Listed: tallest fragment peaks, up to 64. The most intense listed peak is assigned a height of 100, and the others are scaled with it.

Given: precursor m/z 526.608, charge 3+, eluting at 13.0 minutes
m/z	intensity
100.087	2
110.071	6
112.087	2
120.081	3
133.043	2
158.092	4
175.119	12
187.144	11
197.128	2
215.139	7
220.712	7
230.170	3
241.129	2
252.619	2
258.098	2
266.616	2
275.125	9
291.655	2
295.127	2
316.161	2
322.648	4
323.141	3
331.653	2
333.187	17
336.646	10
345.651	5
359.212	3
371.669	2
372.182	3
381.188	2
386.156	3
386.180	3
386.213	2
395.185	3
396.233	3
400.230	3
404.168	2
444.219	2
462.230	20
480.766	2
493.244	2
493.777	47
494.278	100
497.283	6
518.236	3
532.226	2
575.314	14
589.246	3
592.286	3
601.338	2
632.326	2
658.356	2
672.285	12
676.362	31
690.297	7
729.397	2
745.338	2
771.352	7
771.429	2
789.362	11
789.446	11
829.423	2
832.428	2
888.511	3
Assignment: HHEQGTVITIEGTR
Match probability: 99%
Modified residues: none
Molecular formula: C66H108N22O23
Matched intensity: 51%
Bonds covered: 11 of 13
Precursor neutral mass: 1576.802 Da
Residues whose order the peaks leave open: G12-T13
Peak assignments:
* 175.119 = y1+
* 333.187 = y3+
* 462.230 = y4+
* 575.314 = y5+
* 676.362 = y6+
* 789.446 = y7+
* 888.511 = y8+
* 275.125 = b2+
* 404.168 = b3+
* 532.226 = b4+
* 266.616 = b4++
* 589.246 = b5+
* 295.127 = b5++
* 690.297 = b6+
* 345.651 = b6++
* 789.362 = b7+
* 395.185 = b7++
* 158.092 = y1-NH3+
* 316.161 = y3-NH3+
* 444.219 = y4-H2O+
* 658.356 = y6-H2O+
* 771.429 = y7-H2O+
* 386.156 = b3-H2O+
* 672.285 = b6-H2O+
* 336.646 = b6-H2O++
* 771.352 = b7-H2O+
* 386.180 = b7-H2O++
* 493.244 = b9-H2O++
* 187.144 = IT-CO internal
* 197.128 = IT-H2O internal
* 215.139 = IT internal
* 110.071 = imm. H
* 112.087 = imm. R-NH3

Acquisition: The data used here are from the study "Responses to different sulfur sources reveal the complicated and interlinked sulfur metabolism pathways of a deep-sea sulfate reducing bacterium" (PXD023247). Source organism: Oceanidesulfovibrio marinus. Conditions of this sample: run type: fraction series; strain: CS1; material: cells. Digestion was done with trypsin. The spectra come from Q Exactive Plus, and fragmentation was by HCD.